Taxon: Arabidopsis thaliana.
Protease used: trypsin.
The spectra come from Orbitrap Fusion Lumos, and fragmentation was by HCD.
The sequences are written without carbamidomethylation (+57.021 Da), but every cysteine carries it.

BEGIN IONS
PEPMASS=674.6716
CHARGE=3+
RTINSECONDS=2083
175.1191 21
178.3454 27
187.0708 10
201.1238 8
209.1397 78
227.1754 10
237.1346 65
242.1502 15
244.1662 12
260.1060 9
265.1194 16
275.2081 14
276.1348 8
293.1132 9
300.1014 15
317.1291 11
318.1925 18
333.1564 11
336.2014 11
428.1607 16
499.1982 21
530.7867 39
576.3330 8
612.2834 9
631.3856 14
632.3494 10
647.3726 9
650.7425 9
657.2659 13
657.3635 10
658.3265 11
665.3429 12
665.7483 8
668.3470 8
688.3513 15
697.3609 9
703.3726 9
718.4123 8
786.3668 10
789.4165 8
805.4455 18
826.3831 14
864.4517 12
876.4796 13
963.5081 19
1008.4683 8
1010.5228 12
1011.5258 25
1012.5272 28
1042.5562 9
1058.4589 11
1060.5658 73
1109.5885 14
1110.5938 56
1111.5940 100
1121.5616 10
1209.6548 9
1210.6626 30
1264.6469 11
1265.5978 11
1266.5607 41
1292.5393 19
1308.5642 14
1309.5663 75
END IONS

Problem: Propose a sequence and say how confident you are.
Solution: EGMQALQGFPSASAASVDKK (prob. 99%)

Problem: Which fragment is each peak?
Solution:
275.2081 → y_2
576.3330 → y_5
647.3726 → y_6
718.4123 → y_7
805.4455 → y_8
876.4796 → y_9
963.5081 → y_10
1060.5658 → y_11
530.7867 → y_11^2
1264.6469 → y_13
187.0708 → b_2
1042.5562 → y_11-H2O
688.3513 → y_14-NH3^2
300.1014 → b_3-H2O
428.1607 → b_4-H2O
499.1982 → b_5-H2O
612.2834 → b_6-H2O
317.1291 → GMQ internal
333.1564 → QGF internal

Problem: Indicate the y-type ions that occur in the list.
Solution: y2, y5, y6, y7, y8, y9, y10, y11 and y13.

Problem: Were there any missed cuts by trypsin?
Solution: Missed after K19; count 1.

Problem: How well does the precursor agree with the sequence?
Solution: The calculated m/z is 674.6702, so the error is +2.1 ppm.